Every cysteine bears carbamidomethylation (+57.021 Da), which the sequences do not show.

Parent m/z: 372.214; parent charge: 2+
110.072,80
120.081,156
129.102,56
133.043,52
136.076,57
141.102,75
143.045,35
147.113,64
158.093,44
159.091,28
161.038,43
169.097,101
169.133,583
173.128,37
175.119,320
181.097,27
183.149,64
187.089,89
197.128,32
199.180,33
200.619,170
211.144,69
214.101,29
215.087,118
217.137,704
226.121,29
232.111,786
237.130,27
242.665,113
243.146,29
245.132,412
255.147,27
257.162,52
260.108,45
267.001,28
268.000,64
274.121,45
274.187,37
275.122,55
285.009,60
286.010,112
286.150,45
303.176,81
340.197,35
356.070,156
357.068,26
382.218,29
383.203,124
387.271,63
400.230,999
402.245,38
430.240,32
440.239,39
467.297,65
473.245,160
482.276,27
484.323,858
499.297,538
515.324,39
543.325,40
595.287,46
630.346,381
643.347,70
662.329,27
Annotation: 175.119 y1 +R, 303.176 y3 +AG, 400.230 y4 +P, 200.619 y4++, 499.297 y5 +V, 245.132 b2 +LM, 158.093 y1-NH3, 286.150 y3-NH3, 382.218 y4-H2O, 383.203 y4-NH3, 482.276 y5-NH3, 217.137 a2, 141.102 internal-PA-CO, 169.097 internal-PA, 169.133 internal-VP-CO, 197.128 internal-VP
Candidate: LMVPAGR (high)
Molecular formula: C32H58N10O8S
Theoretical neutral mass: 742.4160 Da
Backbone bonds with an ion: 4 of 6
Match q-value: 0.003
Organism: Bos taurus
Stretches of unproven order: L1-M2, A5-G6

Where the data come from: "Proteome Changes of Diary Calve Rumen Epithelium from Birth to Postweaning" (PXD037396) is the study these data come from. The biological source of the sample is Bos taurus. Experimental condition: strain: Holstein; material: rumen epithelium. The digestion used trypsin. Which instrument and fragmentation? Q Exactive HF and HCD.